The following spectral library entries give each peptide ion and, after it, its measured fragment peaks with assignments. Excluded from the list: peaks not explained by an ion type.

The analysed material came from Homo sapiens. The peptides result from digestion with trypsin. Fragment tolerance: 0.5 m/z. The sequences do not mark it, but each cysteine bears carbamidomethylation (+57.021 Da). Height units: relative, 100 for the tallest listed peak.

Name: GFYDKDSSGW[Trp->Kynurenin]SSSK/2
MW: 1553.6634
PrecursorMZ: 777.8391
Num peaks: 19
537.00 43 y10^2
585.38 12 y11-H2O^2
598.42 10 y5
655.36 31 y6
675.83 43 y12^2
726.36 23 b6
768.80 100 precursor-H2O^2
829.55 34 y8
830.40 13 y8 13C
882.40 9 b8-H2O
900.34 8 b8
944.49 91 y9
945.40 14 y9 13C
1054.46 10 y10-H2O
1147.38 9 b10
1169.47 3 y11-H2O
1187.52 22 y11
1217.50 4 b11-NH3
1234.45 7 b11
Estimated confidence: 0.90